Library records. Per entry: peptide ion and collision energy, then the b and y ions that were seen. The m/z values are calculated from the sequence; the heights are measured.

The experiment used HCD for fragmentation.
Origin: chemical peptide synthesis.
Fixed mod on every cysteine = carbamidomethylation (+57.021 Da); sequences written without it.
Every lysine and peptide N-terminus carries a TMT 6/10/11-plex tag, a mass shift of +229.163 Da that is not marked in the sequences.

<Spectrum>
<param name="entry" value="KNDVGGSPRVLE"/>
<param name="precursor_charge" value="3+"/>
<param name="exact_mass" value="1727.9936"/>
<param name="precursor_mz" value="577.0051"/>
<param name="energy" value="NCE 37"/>
<mzs>148.060 261.145 294.218 351.239 408.753 458.287 486.798 515.308 558.824 607.351 613.367 700.399 757.420 814.442 913.510 1028.537 1142.580</mzs>
<intensities>98 66 82 49 1000 66 49 115 312 33 66 33 49 197 279 33 33</intensities>
<ion>"y1" "y2" "b1^2+" "b2^2+" "b3^2+" "b4^2+" "b5^2+" "b6^2+" "b7^2+" "b8^2+" "y5" "y6" "y7" "y8" "y9" "y10" "y11"</ion>
</Spectrum>

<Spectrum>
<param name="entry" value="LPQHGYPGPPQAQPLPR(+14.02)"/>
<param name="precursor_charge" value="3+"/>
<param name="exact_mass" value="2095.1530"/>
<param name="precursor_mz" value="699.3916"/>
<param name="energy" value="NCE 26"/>
<mzs>189.135 286.187 343.254 353.216 381.727 460.769 463.258 496.324 509.296 511.785 537.806 540.295 568.366 586.333 588.822 624.383 667.864 695.420 701.377 705.424 736.896 762.446 764.905 800.925 823.478 920.531 925.509 1017.584 1074.605 1079.583 1171.658</mzs>
<intensities>10 40 50 110 570 20 810 130 450 40 30 240 80 1000 40 40 50 50 40 70 30 60 10 40 10 90 330 50 40 40 200</intensities>
<ion>"y1" "y2" "b1" "b4^2+" "b5^2+" "y8^2+" "b6^2+" "y4" "y9^2+" "b7^2+" "y10^2+" "b8^2+" "b3" "y11^2+" "b9^2+" "y5" "y12^2+" "y6" "b11^2+" "b4" "b12^2+" "b5" "y14^2+" "b13^2+" "y7" "y8" "b6" "y9" "y10" "b8" "y11"</ion>
</Spectrum>

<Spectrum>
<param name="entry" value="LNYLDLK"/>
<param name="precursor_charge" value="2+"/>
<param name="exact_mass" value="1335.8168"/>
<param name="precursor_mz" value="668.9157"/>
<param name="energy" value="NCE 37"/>
<mzs>343.254 376.276 457.297 489.360 604.387 620.361 717.471 733.445 848.472 880.534 961.556 994.577</mzs>
<intensities>370 370 380 1000 310 300 240 200 870 160 140 320</intensities>
<ion>"b1" "y1" "b2" "y2" "y3" "b3" "y4" "b4" "b5" "y5" "b6" "y6"</ion>
</Spectrum>

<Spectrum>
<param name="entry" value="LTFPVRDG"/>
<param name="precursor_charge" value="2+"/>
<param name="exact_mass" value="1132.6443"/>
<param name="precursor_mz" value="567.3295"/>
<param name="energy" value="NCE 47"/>
<mzs>191.066 343.254 347.167 444.302 472.300 543.289 591.370 690.357 787.492 791.405</mzs>
<intensities>40 570 150 810 40 280 1000 110 50 170</intensities>
<ion>"y2" "b1" "y3" "b2" "b6^2+" "y5" "b3" "y6" "b5" "y7"</ion>
</Spectrum>

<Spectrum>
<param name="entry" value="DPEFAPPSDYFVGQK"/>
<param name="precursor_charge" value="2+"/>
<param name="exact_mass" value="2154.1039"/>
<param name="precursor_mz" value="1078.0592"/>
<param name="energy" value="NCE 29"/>
<mzs>345.197 376.276 504.334 543.295 561.356 571.292 660.424 683.864 718.361 789.398 807.493 886.451 905.964 970.556 1070.536 1172.615 1185.562 1269.668 1366.720 1437.758 1495.694 1584.826 1594.763 1779.843 1810.921</mzs>
<intensities>550 280 70 30 310 180 110 270 370 880 70 50 50 280 40 30 140 140 1000 200 40 70 70 40 180</intensities>
<ion>"b1" "y1" "y2" "y7^2+" "y3" "b3" "y4" "y10^2+" "b4" "b5" "y5" "b6" "y14^2+" "y6" "b8" "y8" "b9" "y9" "y10" "y11" "b11" "y12" "b12" "b14" "y14"</ion>
</Spectrum>

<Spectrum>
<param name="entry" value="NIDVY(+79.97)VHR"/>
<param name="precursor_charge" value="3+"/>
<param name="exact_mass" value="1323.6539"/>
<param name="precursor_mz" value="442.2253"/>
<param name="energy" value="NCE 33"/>
<mzs>156.593 175.119 206.127 312.178 327.642 344.213 377.176 411.246 434.689 457.297 572.324 654.276 671.393 753.344 868.371 914.422 1013.491</mzs>
<intensities>70 370 70 420 110 580 120 430 20 450 1000 590 250 140 50 60 10</intensities>
<ion>"y2^2+" "y1" "y3^2+" "y2" "y4^2+" "b1" "y5^2+" "y3" "y6^2+" "b2" "b3" "y4" "b4" "y5" "y6" "b5" "b6"</ion>
</Spectrum>

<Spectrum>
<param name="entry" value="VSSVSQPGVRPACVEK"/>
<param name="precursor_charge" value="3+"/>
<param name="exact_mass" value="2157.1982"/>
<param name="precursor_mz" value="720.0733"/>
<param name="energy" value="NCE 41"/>
<mzs>329.239 376.276 382.712 416.271 466.757 503.303 505.318 602.371 604.387 613.856 662.383 671.379 689.403 764.417 777.917 778.924 817.462 827.451 828.459 835.455 871.975 891.972 915.491 932.507 971.536 1070.604 1341.751 1556.842 1655.910 1829.974</mzs>
<intensities>720 750 40 420 60 700 420 530 220 180 50 540 520 300 40 150 720 40 90 200 160 100 480 1000 230 170 220 110 70 90</intensities>
<ion>"b1" "y1" "y4^2+" "b2" "y6^2+" "b3" "y2" "b4" "y3" "b10^2+" "b11^2+" "y10^2+" "b5" "y4" "b13^2+" "y12^2+" "b6" "b14^2+" "y13^2+" "y5" "y14^2+" "b15^2+" "y15^2+" "y6" "b8" "b9" "y10" "y12" "y13" "y15"</ion>
</Spectrum>

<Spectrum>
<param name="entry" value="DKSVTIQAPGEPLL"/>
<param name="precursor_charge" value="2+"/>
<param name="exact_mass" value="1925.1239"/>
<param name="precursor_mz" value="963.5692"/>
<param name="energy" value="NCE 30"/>
<mzs>245.186 342.239 345.197 471.281 615.877 625.356 651.395 696.393 699.922 702.455 728.432 789.487 792.953 824.451 841.480 888.555 898.022 989.603 1102.687 1230.746 1301.783 1455.857 1584.900</mzs>
<intensities>120 890 70 20 600 650 1000 130 50 30 130 30 970 20 100 80 130 100 150 330 520 20 210</intensities>
<ion>"y2" "y3" "b1" "y4" "b7^2+" "y6" "b8^2+" "y7" "b9^2+" "b2" "b10^2+" "b3" "b11^2+" "y8" "b12^2+" "b4" "b13^2+" "b5" "b6" "b7" "b8" "b10" "b11"</ion>
</Spectrum>

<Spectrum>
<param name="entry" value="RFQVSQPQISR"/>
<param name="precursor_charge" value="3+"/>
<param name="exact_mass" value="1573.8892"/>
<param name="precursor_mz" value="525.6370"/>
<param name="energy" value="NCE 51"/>
<mzs>175.119 193.639 262.151 267.173 300.677 331.203 375.235 380.737 386.271 408.222 424.253 503.294 533.340 536.809 600.346 600.838 661.398 728.405 760.467 815.437 847.499 914.505 975.557 1042.564 1189.632</mzs>
<intensities>1000 440 320 120 30 380 240 120 200 50 410 260 890 50 580 10 170 40 50 130 150 50 80 20 20</intensities>
<ion>"y1" "b1^2+" "y2" "b2^2+" "y5^2+" "b3^2+" "y3" "b4^2+" "b1" "y7^2+" "b5^2+" "y4" "b2" "b7^2+" "y5" "b8^2+" "b3" "y6" "b4" "y7" "b5" "y8" "b6" "y9" "y10"</ion>
</Spectrum>

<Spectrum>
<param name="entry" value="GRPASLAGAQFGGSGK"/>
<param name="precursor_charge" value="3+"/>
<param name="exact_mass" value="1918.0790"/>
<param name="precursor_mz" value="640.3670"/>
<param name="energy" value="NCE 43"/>
<mzs>222.150 287.192 349.711 376.276 406.253 433.297 441.772 443.293 470.282 505.801 520.329 569.830 577.351 643.364 698.415 700.386 781.441 811.499 939.557 1010.594 1138.653</mzs>
<intensities>80 90 210 930 270 1000 290 280 980 550 570 770 830 110 100 70 800 110 280 270 100</intensities>
<ion>"b2^2+" "b1" "b5^2+" "y1" "b6^2+" "y2" "b7^2+" "b2" "b8^2+" "b9^2+" "y3" "b10^2+" "y4" "b11^2+" "b5" "b13^2+" "y6" "b6" "b8" "b9" "b10"</ion>
</Spectrum>

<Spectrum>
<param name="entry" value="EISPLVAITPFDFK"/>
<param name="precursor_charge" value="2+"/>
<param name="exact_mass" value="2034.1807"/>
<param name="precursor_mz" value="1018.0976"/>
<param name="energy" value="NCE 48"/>
<mzs>359.213 376.276 472.297 523.344 559.329 638.371 656.382 769.466 785.440 868.534 882.492 939.571 983.540</mzs>
<intensities>1000 160 300 250 280 70 40 150 10 70 60 40 10</intensities>
<ion>"b1" "y1" "b2" "y2" "b3" "y3" "b4" "b5" "y4" "b6" "y5" "b7" "y6"</ion>
</Spectrum>